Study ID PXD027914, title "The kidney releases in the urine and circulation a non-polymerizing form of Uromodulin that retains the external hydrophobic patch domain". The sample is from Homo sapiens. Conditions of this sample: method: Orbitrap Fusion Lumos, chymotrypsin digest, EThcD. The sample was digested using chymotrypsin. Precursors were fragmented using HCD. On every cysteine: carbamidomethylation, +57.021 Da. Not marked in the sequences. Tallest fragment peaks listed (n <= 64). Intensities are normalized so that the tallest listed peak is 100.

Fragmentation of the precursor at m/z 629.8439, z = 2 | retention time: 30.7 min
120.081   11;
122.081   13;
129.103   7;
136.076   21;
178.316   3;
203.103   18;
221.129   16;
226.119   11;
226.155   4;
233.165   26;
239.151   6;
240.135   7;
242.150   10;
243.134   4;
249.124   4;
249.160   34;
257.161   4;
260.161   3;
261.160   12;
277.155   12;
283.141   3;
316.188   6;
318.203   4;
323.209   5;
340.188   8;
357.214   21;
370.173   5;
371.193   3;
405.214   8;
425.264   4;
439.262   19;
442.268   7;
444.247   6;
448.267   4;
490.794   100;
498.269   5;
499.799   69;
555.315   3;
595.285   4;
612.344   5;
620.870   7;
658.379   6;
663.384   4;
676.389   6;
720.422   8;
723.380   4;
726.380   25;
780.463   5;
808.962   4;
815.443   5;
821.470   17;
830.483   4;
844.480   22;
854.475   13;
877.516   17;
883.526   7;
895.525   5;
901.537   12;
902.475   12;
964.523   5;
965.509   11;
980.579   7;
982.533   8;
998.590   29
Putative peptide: YLQKPGQSPQL
Certainty: almost certain
Mods: none
Monoisotopic mass: 1257.6717 Da
Precursor mass error: +1.2 ppm
Intensity explained: 29%
Cleavages seen: 6 of 10
Neutral mass: 1257.673 Da
Order not fixed by the main ion series: Y1-L2, P5-Q7, Q10-L11
Peak labels: immonium Y = 136.076, y2-H2O = 242.150, y2-NH3 = 243.134, a2 = 249.160, y2 = 260.161, b2 = 277.155, internal-PGQ = 283.141, y3-NH3 = 340.188, y3 = 357.214, internal-PGQS = 370.173, b3 = 405.214, y4 = 444.247, internal-PGQSPQ = 595.285, y7 = 726.380, b7 = 815.443, y8 = 854.475, b8 = 902.475, y9-H2O = 964.523, y9-NH3 = 965.509, y9 = 982.533